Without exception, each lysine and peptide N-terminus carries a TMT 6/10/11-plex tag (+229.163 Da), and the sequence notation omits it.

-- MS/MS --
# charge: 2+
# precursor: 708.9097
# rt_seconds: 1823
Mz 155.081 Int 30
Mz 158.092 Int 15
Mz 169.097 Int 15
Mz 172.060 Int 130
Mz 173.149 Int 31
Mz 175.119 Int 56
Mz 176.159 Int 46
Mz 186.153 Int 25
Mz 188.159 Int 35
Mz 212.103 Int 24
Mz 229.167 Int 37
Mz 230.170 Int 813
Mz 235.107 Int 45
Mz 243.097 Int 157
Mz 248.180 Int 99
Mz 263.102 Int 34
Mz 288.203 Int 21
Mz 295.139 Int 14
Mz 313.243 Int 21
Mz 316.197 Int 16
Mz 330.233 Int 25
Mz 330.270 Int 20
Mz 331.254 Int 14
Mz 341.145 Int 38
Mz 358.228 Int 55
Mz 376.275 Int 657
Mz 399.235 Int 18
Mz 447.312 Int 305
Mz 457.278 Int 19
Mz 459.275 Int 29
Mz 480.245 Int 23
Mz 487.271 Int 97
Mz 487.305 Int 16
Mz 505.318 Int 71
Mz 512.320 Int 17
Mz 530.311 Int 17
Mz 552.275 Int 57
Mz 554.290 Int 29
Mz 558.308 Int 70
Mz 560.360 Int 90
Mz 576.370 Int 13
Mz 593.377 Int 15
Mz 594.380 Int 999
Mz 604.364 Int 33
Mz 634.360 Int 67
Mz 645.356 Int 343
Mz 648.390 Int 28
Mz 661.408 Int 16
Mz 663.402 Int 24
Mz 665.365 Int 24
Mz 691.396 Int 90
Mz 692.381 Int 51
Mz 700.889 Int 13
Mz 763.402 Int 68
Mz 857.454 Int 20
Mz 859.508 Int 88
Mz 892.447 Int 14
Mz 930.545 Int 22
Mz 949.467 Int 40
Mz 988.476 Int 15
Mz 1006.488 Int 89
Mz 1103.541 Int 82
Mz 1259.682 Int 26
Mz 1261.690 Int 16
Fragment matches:
  230.170 tag ion
  376.275 y1
  487.271 b2
  560.360 y3
  859.508 y6
  558.308 b3
  358.228 b1
  459.275 a2
  330.233 a1
  930.545 y7
  857.454 b6
  530.311 a3
  661.408 y4
Proposed peptide: QEAPTTPSK [99%]
Modified residues: only the fixed ones
Calculated mass: 1415.8026 Da
Precursor mass error: +1.6 ppm
Matched intensity: 36%
Cleavages seen: 6 of 8
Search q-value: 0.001
Stretches of unproven order: P4-T5, P7-S8

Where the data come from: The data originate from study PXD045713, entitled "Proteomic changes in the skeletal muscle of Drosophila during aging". The specimen is from Drosophila melanogaster. Sample details: run type: fraction series; strain: w1118; material: thorax (skeletal muscle), male; mixed conditions: age 1 week and 8 weeks; fraction: 7. Cleaved with trypsin. MS instrument: Orbitrap Fusion | fragmentation: HCD.